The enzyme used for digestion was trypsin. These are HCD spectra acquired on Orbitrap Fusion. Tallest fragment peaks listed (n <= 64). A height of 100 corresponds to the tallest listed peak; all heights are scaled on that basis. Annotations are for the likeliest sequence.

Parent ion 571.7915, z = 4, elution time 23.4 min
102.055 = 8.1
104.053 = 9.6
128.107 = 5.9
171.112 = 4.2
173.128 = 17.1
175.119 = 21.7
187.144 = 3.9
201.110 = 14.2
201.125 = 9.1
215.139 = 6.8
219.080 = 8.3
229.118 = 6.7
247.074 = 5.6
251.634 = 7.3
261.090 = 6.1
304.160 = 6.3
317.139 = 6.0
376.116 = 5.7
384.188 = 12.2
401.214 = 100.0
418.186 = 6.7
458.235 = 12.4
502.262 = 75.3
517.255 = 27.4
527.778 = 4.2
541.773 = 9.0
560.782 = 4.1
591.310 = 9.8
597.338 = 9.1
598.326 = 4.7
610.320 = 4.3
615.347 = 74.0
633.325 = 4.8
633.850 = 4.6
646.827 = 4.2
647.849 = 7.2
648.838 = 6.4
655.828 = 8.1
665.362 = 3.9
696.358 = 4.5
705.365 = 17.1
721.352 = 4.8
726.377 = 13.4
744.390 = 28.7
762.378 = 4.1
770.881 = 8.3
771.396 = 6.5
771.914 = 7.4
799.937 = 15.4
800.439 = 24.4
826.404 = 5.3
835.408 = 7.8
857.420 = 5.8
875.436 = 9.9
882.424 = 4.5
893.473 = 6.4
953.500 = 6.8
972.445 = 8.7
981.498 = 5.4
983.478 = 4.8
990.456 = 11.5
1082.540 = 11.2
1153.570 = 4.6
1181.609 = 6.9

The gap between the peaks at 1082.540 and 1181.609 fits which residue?
The gap equals 99.069 and corresponds to valine (V), which has a residue mass of 99.068.

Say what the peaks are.
ion	m/z
y1 +R	175.119
y2 +E	304.160
y3 +P	401.214
y3^2	201.110
y4 +T	502.262
y4^2	251.634
y5 +L	615.347
y6 +E	744.390
y7 +M	875.436
y8 +D	990.456
b2 +VT	201.125
b4 +C[Carbamidomethyl]R	517.255
b7 +PPK[GG]	953.500
b8 +E	1082.540
b8^2	541.773
b9 +V	1181.609
b9^2	591.310
b10^2 +I	647.849
b11^2 +D	705.365
b12^2 +M	770.881
b13^2 +E	835.408
y3-17	384.188
y5-18	597.338
y6-18	726.377
y7-18	857.420
y8-18	972.445
b11-18^2	696.358
b12-17^2	762.378
b13-18^2	826.404
a2	173.128
int LT-28	187.144
int LT	215.139
int DM-28	219.080
int EV	229.118
int DM	247.074
int ME	261.090
int C[Carbamidomethyl]R	317.139
int DME	376.116
int TC[Carbamidomethyl]R	418.186
int PPK[GG]EV	665.362
Imm-E	102.055
Imm-M	104.053

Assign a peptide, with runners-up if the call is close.
VTC[Carbamidomethyl]RPPK[GG]EVIDMELTPER (prob. 0.99)

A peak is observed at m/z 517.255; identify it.
m/z 517.255 = b4; the first 4 residues (VTCR), charge 1+.

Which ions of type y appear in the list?
y1, y2, y3, y4, y5, y6, y7 and y8.

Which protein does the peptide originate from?
E3 ubiquitin-protein ligase RNF213 (Rnf213, E9Q555), residues 2091 to 2108.

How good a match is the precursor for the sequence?
The m/z should be 571.7911 in theory, so the error is +0.8 ppm.